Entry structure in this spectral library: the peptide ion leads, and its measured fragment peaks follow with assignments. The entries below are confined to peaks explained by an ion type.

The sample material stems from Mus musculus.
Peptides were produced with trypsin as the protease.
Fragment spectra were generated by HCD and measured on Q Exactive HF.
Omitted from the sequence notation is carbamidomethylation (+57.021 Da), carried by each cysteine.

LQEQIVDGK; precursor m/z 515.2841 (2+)
129.103 [74] <y1-18>
130.087 [23] <y1-17>
147.113 [29] <y1>
186.124 [18] <y2-18>
187.108 [12] <y2-17>
204.135 [100] <y2>
214.155 [9] <a2>
225.124 [31] <b2-17>
230.114 [7] <internal-QE-28>
240.098 [33] <internal-QE-18>
242.150 [44] <b2>
258.109 [45] <internal-QE>
301.151 [10] <y3-18>
319.161 [75] <y3>
353.183 [28] <b3-18>
371.192 [27] <b3>
400.219 [11] <y4-18>
418.230 [60] <y4>
482.224 [14] <b4-17>
531.315 [30] <y5>
642.345 [15] <y6-17>
659.372 [13] <y6>
770.405 [12] <y7-18>
788.416 [43] <y7>
899.447 [18] <y8-17>
Assignment confidence: 0.99

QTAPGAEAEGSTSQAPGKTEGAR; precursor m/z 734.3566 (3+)
127.087 [4] <internal-PG-28>
129.066 [4] <internal-GA>
155.082 [18] <internal-PG>
175.119 [13] <y1>
201.087 [8] <internal-AE>
202.119 [5] <a2>
212.103 [18] <b2-18>
213.087 [13] <b2-17>
226.119 [43] <internal-APG>
230.114 [30] <b2>
240.098 [9] <internal-GAE-18>
258.109 [7] <internal-GAE>
283.141 [22] <b3-18>
283.177 [6] <internal-PGK>
301.151 [8] <b3>
303.178 [15] <y3>
327.167 [7] <internal-TAPG>
355.162 [20] <internal-PGAE>
381.177 [5] <b4-17>
398.204 [4] <b4>
408.223 [16] <y8(2+)>
426.199 [13] <internal-PGAEA>
432.222 [4] <y4>
438.200 [9] <b5-17>
533.269 [17] <y5>
555.243 [10] <internal-PGAEAE>
637.294 [5] <b7-18>
718.386 [12] <y7>
798.414 [4] <y8-17>
815.439 [100] <y8>
886.476 [29] <y9>
950.956 [7] <y20(2+)>
951.456 [12] <y20(2+) isotope>
1014.540 [7] <y10>
1101.566 [12] <y11>
1202.611 [7] <y12>
1289.644 [4] <y13>
1346.669 [13] <y14>
1475.708 [5] <y15>
Assignment confidence: 0.99

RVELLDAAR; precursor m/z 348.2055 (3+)
112.087 [12] <R-17 immonium>
157.109 [6] <y1-18>
158.093 [26] <y1-17>
175.119 [55] <y1>
228.182 [9] <a2>
229.130 [10] <y2-17>
239.151 [7] <b2-17>
246.156 [9] <y2>
256.177 [14] <b2>
300.168 [6] <y3-17>
317.193 [43] <y3>
357.225 [25] <a3>
367.210 [5] <b3-18>
385.220 [100] <b3>
415.195 [7] <y4-17>
432.221 [58] <y4>
470.309 [37] <a4>
498.304 [54] <b4>
545.306 [8] <y5>
Assignment confidence: 0.99

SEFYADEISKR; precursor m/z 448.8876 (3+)
120.081 [100] <F immonium>
136.076 [93] <Y immonium>
159.077 [2] <internal-AD-28>
175.119 [29] <y1>
187.072 [4] <internal-AD>
189.087 [52] <a2>
199.072 [2] <b2-18>
207.113 [15] <internal-YA-28>
216.135 [5] <internal-SK>
217.082 [25] <b2>
235.108 [4] <internal-YA>
245.077 [5] <internal-DE>
283.145 [40] <internal-FY-28>
286.188 [3] <y2-17>
303.214 [3] <y2>
311.139 [8] <internal-FY>
316.115 [6] <internal-ADE>
350.135 [4] <internal-YAD>
373.219 [5] <y3-17>
374.204 [3] <y6(2+)>
390.247 [19] <y3>
409.723 [3] <y7(2+)>
479.179 [2] <internal-YADE>
486.305 [2] <y4-17>
503.331 [18] <y4>
614.363 [4] <y5-18>
632.374 [25] <y5>
747.402 [24] <y6>
818.438 [45] <y7>
981.502 [8] <y8>
Assignment confidence: 0.99

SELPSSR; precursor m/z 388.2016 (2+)
112.087 [4] <R-17 immonium>
157.098 [4] <internal-PS-28>
158.093 [9] <y1-17>
167.082 [2] <internal-PS-18>
175.119 [32] <y1>
183.149 [2] <internal-LP-28>
185.092 [4] <internal-PS>
189.087 [56] <a2>
211.144 [2] <internal-LP>
217.082 [56] <b2>
223.622 [8] <y4(2+)>
245.125 [4] <y2-17>
262.151 [4] <y2>
331.172 [1] <y3-18>
332.157 [3] <y3-17>
349.184 [12] <y3>
428.226 [8] <y4-18>
429.210 [11] <y4-17>
446.236 [100] <y4>
541.311 [2] <y5-18>
542.292 [2] <y5-17>
559.321 [28] <y5>
Assignment confidence: 0.95